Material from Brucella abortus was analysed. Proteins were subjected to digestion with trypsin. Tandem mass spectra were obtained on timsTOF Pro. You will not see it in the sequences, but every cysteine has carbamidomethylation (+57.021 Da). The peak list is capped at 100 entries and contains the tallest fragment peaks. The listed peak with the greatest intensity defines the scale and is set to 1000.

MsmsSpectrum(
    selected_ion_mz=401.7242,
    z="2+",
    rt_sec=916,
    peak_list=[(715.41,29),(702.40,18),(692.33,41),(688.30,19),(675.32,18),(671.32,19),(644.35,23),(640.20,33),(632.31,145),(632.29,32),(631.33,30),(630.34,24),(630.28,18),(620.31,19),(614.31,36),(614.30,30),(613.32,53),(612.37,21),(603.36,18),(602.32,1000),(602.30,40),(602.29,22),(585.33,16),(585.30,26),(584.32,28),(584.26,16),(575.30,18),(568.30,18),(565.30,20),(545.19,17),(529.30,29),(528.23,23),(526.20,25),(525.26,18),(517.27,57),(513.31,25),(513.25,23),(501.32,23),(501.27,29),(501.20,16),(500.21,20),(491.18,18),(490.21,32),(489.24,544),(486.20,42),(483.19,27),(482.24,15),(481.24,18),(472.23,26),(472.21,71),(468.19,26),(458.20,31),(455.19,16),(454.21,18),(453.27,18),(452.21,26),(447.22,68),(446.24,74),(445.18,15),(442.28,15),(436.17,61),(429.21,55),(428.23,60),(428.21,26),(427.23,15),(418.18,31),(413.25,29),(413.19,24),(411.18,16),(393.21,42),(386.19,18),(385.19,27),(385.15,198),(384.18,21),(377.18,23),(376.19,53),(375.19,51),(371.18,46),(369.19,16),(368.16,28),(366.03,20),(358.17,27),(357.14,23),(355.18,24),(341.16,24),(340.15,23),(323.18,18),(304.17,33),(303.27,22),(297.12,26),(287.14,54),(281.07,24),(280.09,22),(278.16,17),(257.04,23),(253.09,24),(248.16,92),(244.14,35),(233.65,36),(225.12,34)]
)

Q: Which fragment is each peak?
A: 304.17 (y2), 375.19 (y3), 489.24 (y4), 602.32 (y5), 715.41 (y6), 287.14 (y2-NH3), 358.17 (y3-NH3), 472.21 (y4-NH3), 584.32 (y5-H2O), 585.30 (y5-NH3), 393.21 (p-NH3++)

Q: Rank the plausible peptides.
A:
* SIINAER	0.99

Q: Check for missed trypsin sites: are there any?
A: Zero.

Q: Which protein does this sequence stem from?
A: Guanylate kinase (gmk, Q57EQ3), residues 191 to 197.

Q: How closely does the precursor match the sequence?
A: The calculated m/z is 401.7245, so the error is -0.8 ppm.